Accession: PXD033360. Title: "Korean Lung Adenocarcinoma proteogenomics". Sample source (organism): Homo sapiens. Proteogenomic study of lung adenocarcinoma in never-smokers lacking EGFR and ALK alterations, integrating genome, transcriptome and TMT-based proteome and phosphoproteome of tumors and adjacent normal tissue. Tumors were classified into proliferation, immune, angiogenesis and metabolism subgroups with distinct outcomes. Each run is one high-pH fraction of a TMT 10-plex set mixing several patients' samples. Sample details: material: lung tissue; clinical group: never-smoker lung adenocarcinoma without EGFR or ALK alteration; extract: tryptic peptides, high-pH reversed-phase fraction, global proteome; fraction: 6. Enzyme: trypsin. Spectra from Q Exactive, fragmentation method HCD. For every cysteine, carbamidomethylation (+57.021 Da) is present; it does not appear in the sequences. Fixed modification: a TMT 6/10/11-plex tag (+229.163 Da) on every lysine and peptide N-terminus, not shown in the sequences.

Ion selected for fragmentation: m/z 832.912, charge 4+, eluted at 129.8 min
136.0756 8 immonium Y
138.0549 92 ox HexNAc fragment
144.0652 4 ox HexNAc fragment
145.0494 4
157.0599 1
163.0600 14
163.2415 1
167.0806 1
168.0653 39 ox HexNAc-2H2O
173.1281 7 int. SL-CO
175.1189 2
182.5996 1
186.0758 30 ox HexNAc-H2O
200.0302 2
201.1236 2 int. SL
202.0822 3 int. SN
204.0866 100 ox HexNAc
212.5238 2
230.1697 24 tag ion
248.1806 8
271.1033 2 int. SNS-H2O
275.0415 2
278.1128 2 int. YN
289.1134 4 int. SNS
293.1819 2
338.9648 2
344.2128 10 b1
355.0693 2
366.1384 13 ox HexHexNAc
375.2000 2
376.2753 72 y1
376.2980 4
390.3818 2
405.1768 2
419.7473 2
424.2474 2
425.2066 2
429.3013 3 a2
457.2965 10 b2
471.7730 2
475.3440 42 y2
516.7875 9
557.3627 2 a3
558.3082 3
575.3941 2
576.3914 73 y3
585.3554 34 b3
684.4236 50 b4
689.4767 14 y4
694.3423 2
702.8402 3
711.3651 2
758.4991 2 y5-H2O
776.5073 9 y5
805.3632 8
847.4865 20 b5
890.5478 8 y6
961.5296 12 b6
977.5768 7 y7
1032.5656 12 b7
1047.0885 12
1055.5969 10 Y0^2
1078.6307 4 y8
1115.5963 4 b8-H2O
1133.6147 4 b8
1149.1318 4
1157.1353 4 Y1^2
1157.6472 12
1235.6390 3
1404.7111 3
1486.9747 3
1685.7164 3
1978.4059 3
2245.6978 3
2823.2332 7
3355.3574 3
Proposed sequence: NLQVYN(+1216.42)ATSNSLTVK isolated at M+2
Confidence: 90%
Calculated monoisotopic mass: 3325.6064 Da
Protein match: Collagen alpha-1(XII) chain (COL12A1, Q99715)
Location: 1758-1772
Taxon: Homo sapiens